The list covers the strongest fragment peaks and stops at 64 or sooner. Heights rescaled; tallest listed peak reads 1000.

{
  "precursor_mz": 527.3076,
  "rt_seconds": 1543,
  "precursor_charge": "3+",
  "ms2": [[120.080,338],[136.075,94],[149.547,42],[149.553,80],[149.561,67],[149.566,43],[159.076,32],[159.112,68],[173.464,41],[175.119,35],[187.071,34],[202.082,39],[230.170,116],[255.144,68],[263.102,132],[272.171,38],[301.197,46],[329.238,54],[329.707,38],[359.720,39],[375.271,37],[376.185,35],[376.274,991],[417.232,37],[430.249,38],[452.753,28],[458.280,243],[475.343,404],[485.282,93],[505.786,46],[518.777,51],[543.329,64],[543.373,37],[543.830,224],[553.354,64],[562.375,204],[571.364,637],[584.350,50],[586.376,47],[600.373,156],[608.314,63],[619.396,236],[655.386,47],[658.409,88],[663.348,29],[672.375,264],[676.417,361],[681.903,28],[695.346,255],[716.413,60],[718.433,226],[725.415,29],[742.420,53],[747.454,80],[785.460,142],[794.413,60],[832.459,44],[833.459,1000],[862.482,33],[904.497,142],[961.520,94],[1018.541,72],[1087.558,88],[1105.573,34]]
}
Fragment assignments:
* 376.27 = y1+ +K(+229.16)
* 475.34 = y2+ +V
* 562.38 = y3+ +S
* 619.40 = y4+ +G
* 676.42 = y5+ +G
* 747.45 = y6+ +A
* 862.48 = y7+ +N(+0.98)
* 329.24 = b1+ +(+229.16)-V
* 458.28 = b2+ +E
* 571.36 = b3+ +L
* 718.43 = b4+ +F
* 833.46 = b5+ +N(+0.98)
* 904.50 = b6+ +A
* 961.52 = b7+ +G
* 1018.54 = b8+ +G
* 1105.57 = b9+ +S
* 301.20 = y4-H2O++
* 658.41 = y5-H2O+
* 329.71 = y5-H2O++
* 553.35 = b3-H2O+
* 1087.56 = b9-H2O+
* 543.37 = a3+
* 159.08 = internal N(+0.98)A-CO
* 187.07 = internal N(+0.98)A
* 202.08 = internal GGS
* 263.10 = internal FN(+0.98)
* 376.19 = internal LFN(+0.98)
* 120.08 = Imm-F
* 230.17 = tag ion
Rank 1: (+229.16)-VELFN(+0.98)AGGSVK(+229.16) (0.99)
PTMs: a TMT 6/10/11-plex tag on the N-terminus, deamidation on N5 and a TMT 6/10/11-plex tag on K11
Error: -0.8 ppm
Protein match: Cystathionine beta-synthase (CTHT_0022050, G0S402)
Taxon: Chaetomium thermophilum
Measured neutral mass: 1578.901 Da
Order not fixed by the main ion series: none

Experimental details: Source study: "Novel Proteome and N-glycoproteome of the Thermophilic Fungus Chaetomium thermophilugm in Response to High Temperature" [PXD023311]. The sample material stems from Thermochaetoides thermophila. Sample conditions: strain: CGMCC 3.17990; material: mycelium; medium: CCM medium; time: 3 days growth; temperature: 30, 50 and 55 °C mixed in one TMT set; fraction: 3. Digest: trypsin. Note that the data were acquired on Q Exactive Plus with HCD fragmentation.